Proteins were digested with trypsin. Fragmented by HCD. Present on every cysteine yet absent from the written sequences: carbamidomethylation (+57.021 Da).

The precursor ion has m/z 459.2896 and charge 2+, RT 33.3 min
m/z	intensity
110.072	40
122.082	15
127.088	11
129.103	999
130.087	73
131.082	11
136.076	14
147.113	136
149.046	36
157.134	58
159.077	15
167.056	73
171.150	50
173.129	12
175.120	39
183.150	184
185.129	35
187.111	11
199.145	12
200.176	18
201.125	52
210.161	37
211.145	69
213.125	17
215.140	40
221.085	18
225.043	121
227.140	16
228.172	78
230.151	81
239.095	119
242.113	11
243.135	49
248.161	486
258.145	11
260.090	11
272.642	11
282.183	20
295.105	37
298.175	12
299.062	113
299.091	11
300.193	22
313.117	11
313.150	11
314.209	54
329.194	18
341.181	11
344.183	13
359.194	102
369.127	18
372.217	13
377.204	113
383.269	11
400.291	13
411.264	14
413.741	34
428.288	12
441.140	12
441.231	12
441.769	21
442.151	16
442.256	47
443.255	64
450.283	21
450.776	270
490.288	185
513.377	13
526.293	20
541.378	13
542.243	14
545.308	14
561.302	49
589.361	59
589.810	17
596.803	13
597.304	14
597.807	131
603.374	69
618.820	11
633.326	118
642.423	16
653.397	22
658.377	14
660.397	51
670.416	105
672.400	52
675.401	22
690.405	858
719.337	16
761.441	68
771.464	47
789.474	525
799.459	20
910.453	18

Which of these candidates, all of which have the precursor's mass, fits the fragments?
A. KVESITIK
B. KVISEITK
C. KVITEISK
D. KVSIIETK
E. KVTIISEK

Option: D; peptide: KVSIIETK. Tally of matched b and y ions: 6 for A, 9 for B, 5 for C, 12 for D and 7 for E.

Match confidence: 0.99
Annotated peaks: 147.113 (y(1)); 248.161 (y(2)); 377.204 (y(3)); 490.288 (y(4)); 603.374 (y(5)); 690.405 (y(6)); 789.474 (y(7)); 228.172 (b(2)); 428.288 (b(4)); 541.378 (b(5)); 670.416 (b(6)); 771.464 (b(7)); 129.103 (y(1)-H2O); 130.087 (y(1)-NH3); 230.151 (y(2)-H2O); 359.194 (y(3)-H2O); 672.400 (y(6)-H2O); 210.161 (b(2)-H2O); 211.145 (b(2)-NH3); 298.175 (b(3)-NH3); 411.264 (b(4)-NH3); 200.176 (a(2)); 400.291 (a(4)); 513.377 (a(5)); 642.423 (a(6)); 450.283 (precursor-H2O++); 450.776 (precursor-NH3++); 173.129 (int. SI-CO); 201.125 (int. SI); 215.140 (int. IE-CO); 243.135 (int. IE); 282.183 (int. VSI-H2O); 300.193 (int. VSI); 314.209 (int. SII); 344.183 (int. IET); 443.255 (int. SIIE)